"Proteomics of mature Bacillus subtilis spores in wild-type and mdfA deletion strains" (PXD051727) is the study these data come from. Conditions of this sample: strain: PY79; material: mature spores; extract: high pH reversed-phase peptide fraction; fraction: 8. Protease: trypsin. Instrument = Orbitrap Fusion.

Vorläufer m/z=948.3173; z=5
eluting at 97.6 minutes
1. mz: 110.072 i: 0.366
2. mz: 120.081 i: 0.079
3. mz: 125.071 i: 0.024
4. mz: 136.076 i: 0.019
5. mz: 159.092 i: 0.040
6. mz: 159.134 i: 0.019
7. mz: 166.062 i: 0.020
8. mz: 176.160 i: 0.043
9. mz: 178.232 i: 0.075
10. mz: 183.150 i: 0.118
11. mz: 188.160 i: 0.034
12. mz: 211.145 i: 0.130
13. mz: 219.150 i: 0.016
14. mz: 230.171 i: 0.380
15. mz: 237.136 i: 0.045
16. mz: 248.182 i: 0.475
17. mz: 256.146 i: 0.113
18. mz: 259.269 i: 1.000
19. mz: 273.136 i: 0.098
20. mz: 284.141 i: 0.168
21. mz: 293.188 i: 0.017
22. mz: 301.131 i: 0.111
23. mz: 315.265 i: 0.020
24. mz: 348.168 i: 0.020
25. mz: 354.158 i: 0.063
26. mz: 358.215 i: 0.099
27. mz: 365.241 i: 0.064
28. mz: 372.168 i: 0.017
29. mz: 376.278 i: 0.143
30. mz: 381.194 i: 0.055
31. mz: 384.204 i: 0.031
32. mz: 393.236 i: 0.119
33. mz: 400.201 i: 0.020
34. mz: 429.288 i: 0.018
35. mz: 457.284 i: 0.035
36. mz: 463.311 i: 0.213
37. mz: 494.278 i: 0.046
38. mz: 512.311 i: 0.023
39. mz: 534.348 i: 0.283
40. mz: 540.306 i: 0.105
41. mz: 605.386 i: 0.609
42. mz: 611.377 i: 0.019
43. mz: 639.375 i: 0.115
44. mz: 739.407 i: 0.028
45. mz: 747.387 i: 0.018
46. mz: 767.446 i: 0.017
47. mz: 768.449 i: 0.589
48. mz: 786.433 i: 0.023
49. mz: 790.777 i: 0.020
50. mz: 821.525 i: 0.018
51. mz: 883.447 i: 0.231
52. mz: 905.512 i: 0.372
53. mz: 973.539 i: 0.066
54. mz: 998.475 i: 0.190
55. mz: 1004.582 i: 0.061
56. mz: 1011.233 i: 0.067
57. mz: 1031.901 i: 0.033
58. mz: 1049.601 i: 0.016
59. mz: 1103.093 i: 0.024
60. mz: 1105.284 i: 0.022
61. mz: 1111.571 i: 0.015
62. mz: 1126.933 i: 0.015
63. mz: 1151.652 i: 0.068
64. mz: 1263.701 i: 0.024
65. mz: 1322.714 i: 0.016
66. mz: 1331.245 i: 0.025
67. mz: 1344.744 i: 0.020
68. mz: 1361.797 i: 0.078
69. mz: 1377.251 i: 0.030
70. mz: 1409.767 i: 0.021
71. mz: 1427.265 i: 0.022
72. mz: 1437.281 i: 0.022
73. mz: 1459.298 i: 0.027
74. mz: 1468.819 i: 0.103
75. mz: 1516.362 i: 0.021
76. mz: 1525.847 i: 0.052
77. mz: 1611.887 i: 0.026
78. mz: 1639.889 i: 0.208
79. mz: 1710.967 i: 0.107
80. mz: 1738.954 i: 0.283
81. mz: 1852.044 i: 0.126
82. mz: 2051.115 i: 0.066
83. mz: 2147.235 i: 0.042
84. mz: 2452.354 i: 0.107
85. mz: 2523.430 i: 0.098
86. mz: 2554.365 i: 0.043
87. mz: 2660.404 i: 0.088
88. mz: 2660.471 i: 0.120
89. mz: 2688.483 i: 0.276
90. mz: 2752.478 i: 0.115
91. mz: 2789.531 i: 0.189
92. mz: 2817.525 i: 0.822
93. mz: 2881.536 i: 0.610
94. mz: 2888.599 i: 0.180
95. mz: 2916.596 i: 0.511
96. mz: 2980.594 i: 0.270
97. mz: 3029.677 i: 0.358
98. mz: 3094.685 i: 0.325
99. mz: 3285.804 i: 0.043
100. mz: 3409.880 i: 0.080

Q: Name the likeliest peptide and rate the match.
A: (tmt)-YFVEN(deam)DIK(tmt)GTVINMSSVHEK(tmt)IPWPLFVHYAASK(tmt) (prob. 0.90)

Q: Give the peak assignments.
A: imm H (110.072) | imm F (120.081) | imm Y (136.076) | imm W (159.092) | internal IP-CO (183.150) | internal IP (211.145) | whole tag (230.171) | internal VH (237.136) | internal PW-CO (256.146) | internal HY-CO (273.136) | internal PW (284.141) | internal HY (301.131) | internal PLF (358.215) | a1 (365.241) | internal HYA (372.168) | y1 (376.278) | internal PWP (381.194) | internal FVH (384.204) | b1 (393.236) | internal VHY (400.201) | internal PLFV (457.284) | y2 (463.311) | y7-NH3^2+ (494.278) | a2 (512.311) | y3 (534.348) | b2 (540.306) | y4 (605.386) | a3 (611.377) | b3 (639.375) | y5 (768.449) | b5 (883.447) | y6 (905.512) | b6 (998.475) | y7 (1004.582) | b21^3+ (1031.901) | y8 (1151.652) | y10 (1361.797) | b8 (1468.819) | b9 (1525.847)

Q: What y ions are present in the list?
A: y1, y2, y3, y4, y5, y6, y7, y8 and y10.